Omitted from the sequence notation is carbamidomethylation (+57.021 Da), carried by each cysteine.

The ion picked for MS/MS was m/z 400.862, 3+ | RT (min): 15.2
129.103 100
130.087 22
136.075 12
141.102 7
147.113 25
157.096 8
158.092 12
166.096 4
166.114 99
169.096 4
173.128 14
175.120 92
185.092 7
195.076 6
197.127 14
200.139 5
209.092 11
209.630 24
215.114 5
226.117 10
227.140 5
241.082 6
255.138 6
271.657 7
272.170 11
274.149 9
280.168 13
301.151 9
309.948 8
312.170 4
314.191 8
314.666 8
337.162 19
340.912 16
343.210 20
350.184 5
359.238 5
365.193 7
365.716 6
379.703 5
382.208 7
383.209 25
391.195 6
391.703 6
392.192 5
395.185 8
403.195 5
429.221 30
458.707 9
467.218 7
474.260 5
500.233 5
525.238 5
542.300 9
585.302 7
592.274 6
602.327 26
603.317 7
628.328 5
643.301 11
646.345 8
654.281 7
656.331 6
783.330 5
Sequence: [Gln->pyro-Glu]-QRQEEESRR
Certainty: 0.99
Close rivals: none
Chemical formula: C46H77N19O19 | Share of listed intensity explained: 33% | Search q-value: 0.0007 | Protein: 26S proteasome non-ATPase regulatory subunit 4 (778515, Q2F5X3) | Protein's organism: Bombyx mori
Interpreted peaks:
y1-NH3 158.092
y2++ 166.114
y1 175.120
y3++ 209.630
y4++ 274.149
y2-NH3 314.191
precursor-NH3+++ 395.185
y6++ 403.195
y7-NH3++ 458.707
y7++ 467.218
b4 525.238
b5 654.281
b6 783.330

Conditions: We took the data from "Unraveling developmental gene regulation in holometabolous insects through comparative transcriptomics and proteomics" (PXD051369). Sample origin: Bombyx mori. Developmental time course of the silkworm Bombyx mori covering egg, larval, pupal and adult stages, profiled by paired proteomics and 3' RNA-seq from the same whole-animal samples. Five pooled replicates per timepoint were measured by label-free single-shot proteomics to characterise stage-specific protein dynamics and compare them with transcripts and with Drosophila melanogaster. The sample: material: whole animal; time: pupa, day 3 post-pupation; stage: pupa. Proteins were subjected to digestion with trypsin. Note that the data were acquired on Orbitrap Exploris 480 with HCD fragmentation.